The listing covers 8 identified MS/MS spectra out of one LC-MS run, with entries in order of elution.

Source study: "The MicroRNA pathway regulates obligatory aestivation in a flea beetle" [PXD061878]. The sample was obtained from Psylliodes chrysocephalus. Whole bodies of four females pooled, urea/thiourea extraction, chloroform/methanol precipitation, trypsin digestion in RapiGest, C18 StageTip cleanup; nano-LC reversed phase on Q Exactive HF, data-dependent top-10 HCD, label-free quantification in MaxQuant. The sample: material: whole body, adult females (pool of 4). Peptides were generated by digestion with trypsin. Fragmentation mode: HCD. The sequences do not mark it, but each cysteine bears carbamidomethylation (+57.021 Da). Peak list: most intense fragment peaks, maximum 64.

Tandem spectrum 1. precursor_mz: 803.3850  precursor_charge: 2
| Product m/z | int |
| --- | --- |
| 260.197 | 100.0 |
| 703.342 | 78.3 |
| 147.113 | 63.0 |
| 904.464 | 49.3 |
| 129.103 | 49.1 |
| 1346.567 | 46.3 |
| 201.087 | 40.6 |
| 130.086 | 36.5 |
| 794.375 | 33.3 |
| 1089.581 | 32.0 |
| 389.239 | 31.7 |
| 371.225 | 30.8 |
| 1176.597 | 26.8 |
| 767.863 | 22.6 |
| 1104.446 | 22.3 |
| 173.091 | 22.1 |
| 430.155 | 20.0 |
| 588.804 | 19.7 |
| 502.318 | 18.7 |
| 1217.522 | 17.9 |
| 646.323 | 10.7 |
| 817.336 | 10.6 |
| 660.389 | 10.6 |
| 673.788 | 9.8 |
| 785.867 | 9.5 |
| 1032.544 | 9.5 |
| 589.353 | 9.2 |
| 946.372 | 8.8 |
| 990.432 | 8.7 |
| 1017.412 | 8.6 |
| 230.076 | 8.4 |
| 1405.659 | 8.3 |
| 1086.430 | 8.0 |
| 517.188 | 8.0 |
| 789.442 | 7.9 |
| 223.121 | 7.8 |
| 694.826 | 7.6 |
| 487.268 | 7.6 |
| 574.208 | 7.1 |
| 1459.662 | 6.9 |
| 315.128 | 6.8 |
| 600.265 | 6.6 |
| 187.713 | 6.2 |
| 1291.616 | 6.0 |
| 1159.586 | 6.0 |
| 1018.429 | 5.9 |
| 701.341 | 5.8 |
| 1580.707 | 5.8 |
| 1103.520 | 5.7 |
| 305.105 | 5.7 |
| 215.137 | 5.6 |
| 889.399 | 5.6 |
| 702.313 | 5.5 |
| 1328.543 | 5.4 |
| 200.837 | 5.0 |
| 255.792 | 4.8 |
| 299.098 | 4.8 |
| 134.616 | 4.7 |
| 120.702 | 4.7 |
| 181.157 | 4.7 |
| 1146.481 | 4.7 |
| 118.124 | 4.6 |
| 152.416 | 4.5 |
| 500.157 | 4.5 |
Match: AENDSGKDEASIEIK, probability 99%
Assigned peaks:
y(1)-H2O+ 129.103
y(1)-NH3+ 130.086
y(1)+ 147.113
a(2)+ 173.091
b(2)+ 201.087
int ND 230.076
y(2)+ 260.197
b(3)+ 315.128
y(3)-H2O+ 371.225
y(3)+ 389.239
b(4)+ 430.155
b(5)-NH3+ 500.157
y(4)+ 502.318
b(5)+ 517.188
b(6)+ 574.208
y(11)++ 588.804
y(5)+ 589.353
b(12)-H2O++ 600.265
y(12)++ 646.323
y(6)+ 660.389
b(13)++ 673.788
y(13)-NH3++ 694.826
b(7)+ 702.313
y(13)++ 703.342
y(14)++ 767.863
y(7)+ 789.442
prec-H2O++ 794.375
b(8)+ 817.336
y(8)+ 904.464
b(9)+ 946.372
b(10)+ 1017.412
y(9)+ 1032.544
b(11)-H2O+ 1086.430
y(10)+ 1089.581
b(11)+ 1104.446
y(11)-NH3+ 1159.586
y(11)+ 1176.597
b(12)+ 1217.522
y(12)+ 1291.616
b(13)-H2O+ 1328.543
b(13)+ 1346.567
y(13)+ 1405.659
b(14)+ 1459.662

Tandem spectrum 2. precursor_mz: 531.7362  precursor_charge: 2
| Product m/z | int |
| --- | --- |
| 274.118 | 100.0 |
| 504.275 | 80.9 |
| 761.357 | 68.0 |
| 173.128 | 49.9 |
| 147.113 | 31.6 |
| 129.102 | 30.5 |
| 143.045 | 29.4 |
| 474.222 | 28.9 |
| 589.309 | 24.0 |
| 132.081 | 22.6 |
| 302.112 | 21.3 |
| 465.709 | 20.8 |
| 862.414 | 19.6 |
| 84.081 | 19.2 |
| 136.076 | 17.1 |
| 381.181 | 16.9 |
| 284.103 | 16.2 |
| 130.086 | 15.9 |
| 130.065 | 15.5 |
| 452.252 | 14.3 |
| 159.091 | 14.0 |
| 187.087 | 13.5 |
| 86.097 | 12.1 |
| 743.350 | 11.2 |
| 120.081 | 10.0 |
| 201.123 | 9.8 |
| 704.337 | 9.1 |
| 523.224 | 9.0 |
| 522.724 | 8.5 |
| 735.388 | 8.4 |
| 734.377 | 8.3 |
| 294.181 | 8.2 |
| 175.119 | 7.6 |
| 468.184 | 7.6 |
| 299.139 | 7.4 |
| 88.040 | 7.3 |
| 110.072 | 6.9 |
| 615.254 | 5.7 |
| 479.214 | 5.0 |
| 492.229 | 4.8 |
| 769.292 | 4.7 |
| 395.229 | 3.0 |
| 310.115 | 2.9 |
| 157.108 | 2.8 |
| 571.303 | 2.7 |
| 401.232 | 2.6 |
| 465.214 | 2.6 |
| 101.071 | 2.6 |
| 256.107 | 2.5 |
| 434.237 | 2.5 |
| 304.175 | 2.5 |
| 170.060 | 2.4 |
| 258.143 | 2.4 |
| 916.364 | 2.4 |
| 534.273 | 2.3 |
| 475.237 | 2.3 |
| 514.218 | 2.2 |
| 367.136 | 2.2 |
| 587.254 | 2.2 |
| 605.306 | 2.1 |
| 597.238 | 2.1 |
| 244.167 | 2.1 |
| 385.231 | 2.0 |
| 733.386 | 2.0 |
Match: DWGDHGTFK, probability 99%
Assigned peaks:
Imm-K-NH3 84.081
a(1)+ 88.040
Imm-H 110.072
Imm-F 120.081
y(1)-H2O+ 129.102
y(1)-NH3+ 130.086
y(1)+ 147.113
Imm-W 159.091
a(2)+ 274.118
b(2)-H2O+ 284.103
y(2)+ 294.181
b(2)+ 302.112
int GDH 310.115
int GDHG 367.136
y(7)++ 381.181
y(3)+ 395.229
y(4)-H2O+ 434.237
y(4)+ 452.252
y(8)-H2O++ 465.214
y(8)-NH3++ 465.709
y(8)++ 474.222
prec-NH3++ 523.224
y(5)-H2O+ 571.303
y(5)+ 589.309
y(6)+ 704.337
y(7)-H2O+ 743.350
y(7)+ 761.357
b(7)+ 769.292
b(8)+ 916.364

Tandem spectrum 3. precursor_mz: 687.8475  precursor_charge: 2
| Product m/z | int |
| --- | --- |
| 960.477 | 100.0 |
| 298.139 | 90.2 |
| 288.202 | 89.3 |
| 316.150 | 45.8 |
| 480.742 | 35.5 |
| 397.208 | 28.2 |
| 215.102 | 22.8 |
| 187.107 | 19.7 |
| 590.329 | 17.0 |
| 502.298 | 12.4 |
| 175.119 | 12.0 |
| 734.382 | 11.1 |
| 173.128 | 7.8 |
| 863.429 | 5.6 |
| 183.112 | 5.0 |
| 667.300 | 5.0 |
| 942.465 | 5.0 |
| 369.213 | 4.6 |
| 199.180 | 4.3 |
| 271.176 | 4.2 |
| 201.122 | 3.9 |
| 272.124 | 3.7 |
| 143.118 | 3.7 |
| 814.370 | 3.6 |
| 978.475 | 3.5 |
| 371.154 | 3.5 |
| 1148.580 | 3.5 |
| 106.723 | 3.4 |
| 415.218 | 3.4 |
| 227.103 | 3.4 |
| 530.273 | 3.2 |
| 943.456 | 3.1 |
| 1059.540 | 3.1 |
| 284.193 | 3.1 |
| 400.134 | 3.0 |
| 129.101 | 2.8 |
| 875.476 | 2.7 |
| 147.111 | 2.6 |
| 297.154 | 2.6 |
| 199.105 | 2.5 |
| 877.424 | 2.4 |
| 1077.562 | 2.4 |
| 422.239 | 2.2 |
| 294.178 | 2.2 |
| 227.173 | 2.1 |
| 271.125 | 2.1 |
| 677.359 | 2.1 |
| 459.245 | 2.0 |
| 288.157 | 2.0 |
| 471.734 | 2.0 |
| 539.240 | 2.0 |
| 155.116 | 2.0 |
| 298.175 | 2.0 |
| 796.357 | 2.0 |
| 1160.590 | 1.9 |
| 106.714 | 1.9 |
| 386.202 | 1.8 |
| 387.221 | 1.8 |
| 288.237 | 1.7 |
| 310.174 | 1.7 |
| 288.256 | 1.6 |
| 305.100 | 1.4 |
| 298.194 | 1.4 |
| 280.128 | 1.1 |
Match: DVTVPEGSPAQFK, probability 99%
Assigned peaks:
y(1)-H2O+ 129.101
y(1)+ 147.111
int VT-CO 173.128
int VT-H2O 183.112
a(2)+ 187.107
int VT 201.122
b(2)+ 215.102
int PE 227.103
a(3)+ 288.157
y(2)+ 294.178
int PAQ 297.154
b(3)-H2O+ 298.139
int TVP 298.175
b(3)+ 316.150
int PEGS 371.154
a(4)+ 387.221
b(4)-H2O+ 397.208
b(4)+ 415.218
y(3)+ 422.239
y(9)-H2O++ 471.734
y(9)++ 480.742
y(10)++ 530.273
y(5)+ 590.329
y(6)+ 677.359
y(7)+ 734.382
y(8)+ 863.429
y(9)-H2O+ 942.465
y(9)-NH3+ 943.456
y(9)+ 960.477
y(10)+ 1059.540
y(11)+ 1160.590

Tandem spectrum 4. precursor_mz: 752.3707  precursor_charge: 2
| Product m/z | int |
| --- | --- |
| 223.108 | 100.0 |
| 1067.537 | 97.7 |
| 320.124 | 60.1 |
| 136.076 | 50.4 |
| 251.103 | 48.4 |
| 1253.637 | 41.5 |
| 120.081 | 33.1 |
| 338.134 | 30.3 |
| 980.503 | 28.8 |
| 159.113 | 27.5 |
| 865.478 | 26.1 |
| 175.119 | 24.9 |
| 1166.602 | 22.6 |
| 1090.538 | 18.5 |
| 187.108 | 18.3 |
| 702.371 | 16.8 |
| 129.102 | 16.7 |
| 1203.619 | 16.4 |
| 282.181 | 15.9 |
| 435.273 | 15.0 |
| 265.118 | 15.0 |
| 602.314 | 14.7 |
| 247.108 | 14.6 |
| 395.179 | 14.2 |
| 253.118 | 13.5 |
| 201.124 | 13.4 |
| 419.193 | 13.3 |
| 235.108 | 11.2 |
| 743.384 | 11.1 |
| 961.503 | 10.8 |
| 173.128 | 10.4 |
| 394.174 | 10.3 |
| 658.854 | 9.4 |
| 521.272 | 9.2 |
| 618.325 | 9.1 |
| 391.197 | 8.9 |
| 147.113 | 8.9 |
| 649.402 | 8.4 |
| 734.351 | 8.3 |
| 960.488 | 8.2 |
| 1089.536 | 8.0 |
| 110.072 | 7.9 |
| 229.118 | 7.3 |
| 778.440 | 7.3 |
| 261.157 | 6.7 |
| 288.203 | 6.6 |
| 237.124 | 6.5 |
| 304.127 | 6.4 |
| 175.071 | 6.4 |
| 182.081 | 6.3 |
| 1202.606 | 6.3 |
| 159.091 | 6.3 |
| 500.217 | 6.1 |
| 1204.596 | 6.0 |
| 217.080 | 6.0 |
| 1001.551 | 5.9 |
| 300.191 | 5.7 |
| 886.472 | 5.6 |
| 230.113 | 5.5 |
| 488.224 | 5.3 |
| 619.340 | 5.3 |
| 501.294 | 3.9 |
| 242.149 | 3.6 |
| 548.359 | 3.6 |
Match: SYSVSDSETIFLR, probability 99%
Assigned peaks:
Imm-F 120.081
Imm-Y 136.076
int SV-CO 159.113
y(1)+ 175.119
int SV 187.108
int SE 217.080
a(2)+ 223.108
b(2)+ 251.103
int IF 261.157
y(2)+ 288.203
b(3)-H2O+ 320.124
b(3)+ 338.134
b(4)-H2O+ 419.193
y(3)+ 435.273
y(4)+ 548.359
y(5)+ 649.402
y(6)+ 778.440
y(7)+ 865.478
y(8)+ 980.503
y(9)+ 1067.537
y(10)+ 1166.602
y(11)+ 1253.637

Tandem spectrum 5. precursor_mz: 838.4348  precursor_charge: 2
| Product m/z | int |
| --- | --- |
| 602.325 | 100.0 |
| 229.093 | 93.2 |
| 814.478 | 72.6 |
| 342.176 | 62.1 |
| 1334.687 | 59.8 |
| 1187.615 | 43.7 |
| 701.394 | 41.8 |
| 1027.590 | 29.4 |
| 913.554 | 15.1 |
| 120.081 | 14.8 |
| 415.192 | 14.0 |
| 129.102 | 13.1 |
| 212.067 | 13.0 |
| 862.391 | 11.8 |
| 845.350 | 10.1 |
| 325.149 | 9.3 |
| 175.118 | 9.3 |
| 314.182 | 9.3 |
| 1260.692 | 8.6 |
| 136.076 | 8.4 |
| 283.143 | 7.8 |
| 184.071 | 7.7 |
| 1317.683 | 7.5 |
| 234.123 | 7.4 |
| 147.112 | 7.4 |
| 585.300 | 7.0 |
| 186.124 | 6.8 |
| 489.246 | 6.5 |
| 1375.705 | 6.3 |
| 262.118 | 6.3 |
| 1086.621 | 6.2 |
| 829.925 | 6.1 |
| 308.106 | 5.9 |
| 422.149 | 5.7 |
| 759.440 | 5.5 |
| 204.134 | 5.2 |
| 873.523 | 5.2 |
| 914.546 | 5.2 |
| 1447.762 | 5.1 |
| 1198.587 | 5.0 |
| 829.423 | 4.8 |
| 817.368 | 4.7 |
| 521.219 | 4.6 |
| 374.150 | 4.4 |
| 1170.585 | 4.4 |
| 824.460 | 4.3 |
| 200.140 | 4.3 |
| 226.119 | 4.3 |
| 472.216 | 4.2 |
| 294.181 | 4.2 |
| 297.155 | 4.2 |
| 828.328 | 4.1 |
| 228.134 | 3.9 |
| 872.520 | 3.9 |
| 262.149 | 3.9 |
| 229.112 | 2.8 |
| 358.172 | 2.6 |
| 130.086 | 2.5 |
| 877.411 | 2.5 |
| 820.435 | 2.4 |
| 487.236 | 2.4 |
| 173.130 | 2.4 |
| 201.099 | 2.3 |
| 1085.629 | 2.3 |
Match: NNIFCNVIVPTAASR, probability 99%
Assigned peaks:
Imm-F 120.081
y(1)+ 175.118
int NI-CO 200.140
a(2)+ 201.099
b(2)-NH3+ 212.067
int NI 228.134
b(2)+ 229.093
y(2)+ 262.149
int FC 308.106
a(3)+ 314.182
b(3)-NH3+ 325.149
b(3)+ 342.176
int CNV 374.150
int FCN 422.149
b(4)-NH3+ 472.216
int CNVI 487.236
b(4)+ 489.246
int FCNV 521.219
y(6)-NH3+ 585.300
y(6)+ 602.325
y(7)+ 701.394
y(8)+ 814.478
prec-H2O++ 829.423
prec-NH3++ 829.925
b(7)+ 862.391
y(9)+ 913.554
y(10)+ 1027.590
y(11)-NH3+ 1170.585
y(11)+ 1187.615
y(12)+ 1334.687
y(13)+ 1447.762

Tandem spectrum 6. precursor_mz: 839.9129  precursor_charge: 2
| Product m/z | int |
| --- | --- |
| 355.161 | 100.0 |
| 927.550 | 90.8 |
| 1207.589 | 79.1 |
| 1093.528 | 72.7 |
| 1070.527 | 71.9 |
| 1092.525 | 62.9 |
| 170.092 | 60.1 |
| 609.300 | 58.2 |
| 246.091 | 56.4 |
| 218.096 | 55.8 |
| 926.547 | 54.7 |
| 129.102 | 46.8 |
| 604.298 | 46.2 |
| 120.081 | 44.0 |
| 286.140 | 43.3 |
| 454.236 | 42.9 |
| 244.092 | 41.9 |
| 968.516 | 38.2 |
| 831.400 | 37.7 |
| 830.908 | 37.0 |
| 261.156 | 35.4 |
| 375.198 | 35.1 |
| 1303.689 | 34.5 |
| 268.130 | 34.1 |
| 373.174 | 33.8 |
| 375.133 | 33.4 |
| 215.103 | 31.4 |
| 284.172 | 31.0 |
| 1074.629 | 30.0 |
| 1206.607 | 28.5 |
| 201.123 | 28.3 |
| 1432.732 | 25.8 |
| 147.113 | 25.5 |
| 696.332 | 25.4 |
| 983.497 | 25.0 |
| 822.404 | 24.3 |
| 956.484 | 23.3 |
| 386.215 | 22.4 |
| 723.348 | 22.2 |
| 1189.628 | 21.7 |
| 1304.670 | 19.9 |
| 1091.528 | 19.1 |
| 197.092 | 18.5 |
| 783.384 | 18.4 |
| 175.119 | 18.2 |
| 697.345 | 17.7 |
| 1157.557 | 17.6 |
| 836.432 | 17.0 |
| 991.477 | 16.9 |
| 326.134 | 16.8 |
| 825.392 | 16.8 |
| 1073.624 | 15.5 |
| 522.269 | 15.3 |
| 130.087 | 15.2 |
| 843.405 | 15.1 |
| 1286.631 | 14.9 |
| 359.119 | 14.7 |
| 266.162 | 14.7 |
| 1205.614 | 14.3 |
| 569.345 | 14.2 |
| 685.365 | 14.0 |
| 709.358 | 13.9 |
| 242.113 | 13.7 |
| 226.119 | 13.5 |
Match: [+42.0106]-ATASVHSFLNSFNNK, probability 99%
Assigned peaks:
Imm-F 120.081
y(1)-H2O+ 129.102
y(1)-NH3+ 130.087
y(1)+ 147.113
b(2)-H2O+ 197.092
b(2)+ 215.103
y(2)+ 261.156
b(3)-H2O+ 268.130
b(3)+ 286.140
b(4)-H2O+ 355.161
b(4)+ 373.174
y(3)+ 375.198
b(5)-H2O+ 454.236
y(4)+ 522.269
y(10)++ 604.298
b(6)+ 609.300
b(7)+ 696.332
y(12)++ 697.345
y(6)+ 723.348
y(14)++ 783.384
b(8)-H2O+ 825.392
prec-H2O++ 830.908
prec-NH3++ 831.400
y(7)+ 836.432
b(8)+ 843.405
b(9)+ 956.484
y(8)+ 983.497
b(10)+ 1070.527
b(11)+ 1157.557
y(10)+ 1207.589
b(12)-H2O+ 1286.631

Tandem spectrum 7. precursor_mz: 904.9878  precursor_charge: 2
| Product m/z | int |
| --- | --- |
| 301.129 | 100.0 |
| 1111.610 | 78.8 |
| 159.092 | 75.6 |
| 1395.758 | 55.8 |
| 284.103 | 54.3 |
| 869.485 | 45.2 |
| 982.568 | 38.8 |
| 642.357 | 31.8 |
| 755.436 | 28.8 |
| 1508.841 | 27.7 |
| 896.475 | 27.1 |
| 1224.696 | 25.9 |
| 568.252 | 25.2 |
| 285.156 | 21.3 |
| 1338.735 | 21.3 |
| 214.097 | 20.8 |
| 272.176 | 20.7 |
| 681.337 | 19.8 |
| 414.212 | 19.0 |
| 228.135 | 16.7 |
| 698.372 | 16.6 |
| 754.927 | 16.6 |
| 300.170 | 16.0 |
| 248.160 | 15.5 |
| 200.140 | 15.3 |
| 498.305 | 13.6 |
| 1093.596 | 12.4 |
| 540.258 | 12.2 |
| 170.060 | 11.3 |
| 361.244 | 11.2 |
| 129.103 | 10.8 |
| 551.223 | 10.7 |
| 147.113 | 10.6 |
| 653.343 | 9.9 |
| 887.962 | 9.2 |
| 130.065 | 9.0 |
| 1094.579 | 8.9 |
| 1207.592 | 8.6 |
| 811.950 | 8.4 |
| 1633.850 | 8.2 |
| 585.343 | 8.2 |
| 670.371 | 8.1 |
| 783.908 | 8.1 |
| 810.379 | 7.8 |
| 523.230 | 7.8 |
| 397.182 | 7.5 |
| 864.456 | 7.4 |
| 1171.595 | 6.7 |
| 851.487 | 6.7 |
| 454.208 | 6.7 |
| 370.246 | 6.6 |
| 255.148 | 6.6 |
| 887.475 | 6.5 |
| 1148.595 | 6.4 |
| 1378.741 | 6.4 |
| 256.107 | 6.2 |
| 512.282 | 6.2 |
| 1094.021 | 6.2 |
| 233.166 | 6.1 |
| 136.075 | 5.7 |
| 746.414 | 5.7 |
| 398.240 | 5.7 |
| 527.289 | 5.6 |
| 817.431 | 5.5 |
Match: WNLGNIEINLGSHLTK, probability 99%
Assigned peaks:
y(1)-H2O+ 129.103
y(1)+ 147.113
Imm-W 159.092
int NL-CO 200.140
int NL 228.135
y(2)+ 248.160
b(2)-NH3+ 284.103
int NLG 285.156
b(2)+ 301.129
y(3)+ 361.244
int LGNI 398.240
b(3)+ 414.212
b(4)-NH3+ 454.208
y(4)+ 498.305
b(5)-NH3+ 568.252
y(6)+ 642.357
b(6)-NH3+ 681.337
y(14)-NH3++ 746.414
y(14)++ 754.927
y(7)+ 755.436
b(7)-NH3+ 810.379
y(15)++ 811.950
y(8)+ 869.485
prec-NH3++ 896.475
y(9)+ 982.568
y(10)-H2O+ 1093.596
y(10)-NH3+ 1094.579
y(10)+ 1111.610
y(11)+ 1224.696
y(12)+ 1338.735
y(13)-NH3+ 1378.741
y(13)+ 1395.758
y(14)+ 1508.841

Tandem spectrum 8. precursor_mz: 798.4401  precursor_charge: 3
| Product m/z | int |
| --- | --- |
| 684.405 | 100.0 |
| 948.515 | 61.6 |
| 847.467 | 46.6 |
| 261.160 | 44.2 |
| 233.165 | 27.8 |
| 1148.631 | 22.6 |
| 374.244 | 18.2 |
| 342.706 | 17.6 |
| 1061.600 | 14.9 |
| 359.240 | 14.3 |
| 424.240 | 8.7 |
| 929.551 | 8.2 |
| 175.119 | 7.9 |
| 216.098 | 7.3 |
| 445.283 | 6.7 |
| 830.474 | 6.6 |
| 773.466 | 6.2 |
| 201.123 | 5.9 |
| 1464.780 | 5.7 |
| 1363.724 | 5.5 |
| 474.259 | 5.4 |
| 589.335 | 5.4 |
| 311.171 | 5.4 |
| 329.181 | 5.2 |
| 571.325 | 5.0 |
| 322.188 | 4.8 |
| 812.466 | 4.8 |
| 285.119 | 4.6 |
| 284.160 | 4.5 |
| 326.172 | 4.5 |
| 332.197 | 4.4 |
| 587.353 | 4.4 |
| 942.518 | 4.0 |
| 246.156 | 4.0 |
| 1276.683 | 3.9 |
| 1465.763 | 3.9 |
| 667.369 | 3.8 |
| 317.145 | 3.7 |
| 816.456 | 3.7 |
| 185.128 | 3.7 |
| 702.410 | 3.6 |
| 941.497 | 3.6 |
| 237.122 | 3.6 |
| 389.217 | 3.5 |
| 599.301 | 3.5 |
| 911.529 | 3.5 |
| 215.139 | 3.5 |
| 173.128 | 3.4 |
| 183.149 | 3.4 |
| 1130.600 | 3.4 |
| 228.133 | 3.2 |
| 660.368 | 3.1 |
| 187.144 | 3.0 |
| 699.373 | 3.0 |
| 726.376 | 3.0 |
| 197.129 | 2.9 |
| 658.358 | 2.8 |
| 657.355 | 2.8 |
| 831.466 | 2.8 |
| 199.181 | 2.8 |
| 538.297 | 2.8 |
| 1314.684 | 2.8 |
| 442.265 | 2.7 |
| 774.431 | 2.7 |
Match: LFLAGSLAGVTSQSLTYPLDLAR, probability 99%
Assigned peaks:
int SL-CO 173.128
y(1)+ 175.119
int LA 185.128
int LT-CO 187.144
int LT-H2O 197.129
int SL 201.123
int LT 215.139
int SQ 216.098
int AGV 228.133
a(2)+ 233.165
y(2)+ 246.156
b(2)+ 261.160
int QSL-H2O 311.171
int TSQ 317.145
int PLD 326.172
int QSL 329.181
int FLA 332.197
y(6)++ 342.706
y(3)+ 359.240
b(3)+ 374.244
int FLAG 389.217
y(7)++ 424.240
b(4)+ 445.283
b(6)-H2O+ 571.325
y(5)+ 587.353
b(6)+ 589.335
y(6)+ 684.405
b(9)-H2O+ 812.466
b(9)+ 830.474
y(7)+ 847.467
b(10)-H2O+ 911.529
b(10)+ 929.551
y(8)+ 948.515
y(9)+ 1061.600
y(10)+ 1148.631
y(11)+ 1276.683
y(12)+ 1363.724
y(13)+ 1464.780